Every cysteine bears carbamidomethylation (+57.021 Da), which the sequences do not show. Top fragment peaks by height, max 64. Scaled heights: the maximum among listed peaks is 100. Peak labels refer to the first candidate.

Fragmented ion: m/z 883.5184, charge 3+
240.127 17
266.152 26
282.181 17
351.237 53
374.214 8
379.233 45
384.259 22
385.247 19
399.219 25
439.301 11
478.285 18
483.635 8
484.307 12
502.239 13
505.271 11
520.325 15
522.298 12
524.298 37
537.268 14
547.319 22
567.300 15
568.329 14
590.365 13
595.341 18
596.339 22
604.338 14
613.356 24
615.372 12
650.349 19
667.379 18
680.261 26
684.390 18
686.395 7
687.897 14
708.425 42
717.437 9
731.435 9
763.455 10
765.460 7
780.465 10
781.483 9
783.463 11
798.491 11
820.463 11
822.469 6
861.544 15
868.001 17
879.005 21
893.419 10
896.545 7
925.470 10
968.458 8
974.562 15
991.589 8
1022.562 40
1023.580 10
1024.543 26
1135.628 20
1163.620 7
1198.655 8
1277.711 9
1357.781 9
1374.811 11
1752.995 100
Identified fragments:
374.214 y3+ +AQR
537.268 y4+ +Y
763.455 y6+ +II
820.463 y7+ +G
1022.562 y9+ +TT
1135.628 y10+ +L
568.329 y10++
1277.711 y12+ +AA
687.897 y13++ +P
1752.995 y17+
399.219 b4+
613.356 b6+ +IT
896.545 b9+ +IAV
868.001 y17-H2O++
595.341 b6-H2O+
708.425 b7-H2O+
266.152 int(PPA)
282.181 int(PAL)
379.233 int(PPAL)
385.247 int(TIAV)
547.319 int(PPALPA)
First choice: ALDVITIAVPPALPAALTTGIIYAQR
Estimated confidence: 90%
Elemental formula: C123H206N30O34
Precursor error: +0.8 ppm
Intensity explained: 45%
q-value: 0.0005
Taxon: Mus musculus
Measured neutral mass: 2647.533 Da

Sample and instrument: The sample derives from Mus musculus. The sample: material: sperm from caudal epididymis; time: 8 weeks old; multiplexed genotypes: Tmem232 knockout and wild type. Proteins were cut into peptides with trypsin. The instrument was timsTOF Pro. Where isotope peaks gave a fragment's charge, it was converted to its singly charged m/z.